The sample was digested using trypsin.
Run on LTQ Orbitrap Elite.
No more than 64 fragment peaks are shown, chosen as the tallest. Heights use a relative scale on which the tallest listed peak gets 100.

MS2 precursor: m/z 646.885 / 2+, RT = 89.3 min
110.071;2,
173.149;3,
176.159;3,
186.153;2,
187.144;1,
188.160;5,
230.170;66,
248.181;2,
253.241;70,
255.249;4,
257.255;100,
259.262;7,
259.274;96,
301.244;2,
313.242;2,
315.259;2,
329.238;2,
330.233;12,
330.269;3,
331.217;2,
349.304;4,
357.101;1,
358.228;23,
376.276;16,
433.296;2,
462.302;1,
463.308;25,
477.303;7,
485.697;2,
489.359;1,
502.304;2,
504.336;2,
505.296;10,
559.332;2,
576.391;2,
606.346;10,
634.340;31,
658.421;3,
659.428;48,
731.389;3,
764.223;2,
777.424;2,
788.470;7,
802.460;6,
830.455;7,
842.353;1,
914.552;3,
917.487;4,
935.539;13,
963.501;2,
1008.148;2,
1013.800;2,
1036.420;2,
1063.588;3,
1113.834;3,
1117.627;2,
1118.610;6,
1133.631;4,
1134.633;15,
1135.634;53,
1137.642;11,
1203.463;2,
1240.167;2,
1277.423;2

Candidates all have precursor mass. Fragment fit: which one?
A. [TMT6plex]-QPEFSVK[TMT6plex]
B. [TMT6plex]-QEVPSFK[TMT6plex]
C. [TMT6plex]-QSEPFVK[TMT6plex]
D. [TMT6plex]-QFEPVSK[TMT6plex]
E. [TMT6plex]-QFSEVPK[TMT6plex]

Candidate D, [TMT6plex]-QFEPVSK[TMT6plex].

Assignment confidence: secure
Interpreted peaks:
230.170  tag ion
330.233  a(1)
358.228  b(1)
376.276  y(1)
463.308  y(2)
477.303  a(2)
505.296  b(2)
606.346  a(3)
634.340  b(3)
659.428  y(4)
731.389  b(4)
788.470  y(5)
802.460  a(5)
830.455  b(5)
917.487  b(6)
935.539  y(6)